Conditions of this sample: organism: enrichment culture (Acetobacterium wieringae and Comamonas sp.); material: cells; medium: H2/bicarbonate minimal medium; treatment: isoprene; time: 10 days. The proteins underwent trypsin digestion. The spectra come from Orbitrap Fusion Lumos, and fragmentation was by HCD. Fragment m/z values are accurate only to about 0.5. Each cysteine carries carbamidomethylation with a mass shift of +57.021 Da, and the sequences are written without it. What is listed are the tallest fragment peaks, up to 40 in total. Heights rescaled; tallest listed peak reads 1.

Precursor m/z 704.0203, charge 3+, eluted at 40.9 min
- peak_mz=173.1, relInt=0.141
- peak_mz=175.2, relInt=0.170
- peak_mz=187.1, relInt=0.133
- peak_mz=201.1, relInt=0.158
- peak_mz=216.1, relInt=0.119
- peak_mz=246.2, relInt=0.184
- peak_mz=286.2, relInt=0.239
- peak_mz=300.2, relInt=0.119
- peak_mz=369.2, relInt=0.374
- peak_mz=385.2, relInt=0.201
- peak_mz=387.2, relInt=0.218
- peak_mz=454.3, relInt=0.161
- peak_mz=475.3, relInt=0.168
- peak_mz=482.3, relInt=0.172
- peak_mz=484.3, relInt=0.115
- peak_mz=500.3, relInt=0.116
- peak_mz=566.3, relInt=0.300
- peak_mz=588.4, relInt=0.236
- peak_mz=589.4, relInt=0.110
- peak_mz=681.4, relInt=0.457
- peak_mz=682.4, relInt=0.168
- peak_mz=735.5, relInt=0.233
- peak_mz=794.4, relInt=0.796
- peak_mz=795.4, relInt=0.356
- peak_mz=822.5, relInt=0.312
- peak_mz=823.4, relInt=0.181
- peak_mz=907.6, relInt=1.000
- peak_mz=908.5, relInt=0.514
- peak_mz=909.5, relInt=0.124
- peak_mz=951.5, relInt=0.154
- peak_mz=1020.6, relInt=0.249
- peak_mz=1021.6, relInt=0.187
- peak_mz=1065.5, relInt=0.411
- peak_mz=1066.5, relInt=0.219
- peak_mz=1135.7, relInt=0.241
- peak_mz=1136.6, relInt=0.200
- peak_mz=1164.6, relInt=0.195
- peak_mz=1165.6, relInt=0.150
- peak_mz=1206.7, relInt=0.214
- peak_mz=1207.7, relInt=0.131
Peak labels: y9 = 1065.5 | y7 = 822.5 | b3 = 286.2 | y5 = 588.4 | y6 = 735.5 | y9 isotope = 1066.5 | b4 = 385.2 | y10 = 1164.6 | y2 = 246.2 | y7 isotope = 823.4 | y1 = 175.2 | y4 = 475.3 | y8 = 951.5 | y10 isotope = 1165.6 | b2 = 187.1 | b5 = 484.3 | y5 isotope = 589.4
Peptide call: ADVVVYDALVNESFLNDAR (prob. 99%)
Error: +0.6 ppm; Explained intensity: 34%; Bond coverage: 13 of 18; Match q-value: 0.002; Order not shown by the fragments: A1-D2, Y6-L9, N16-D17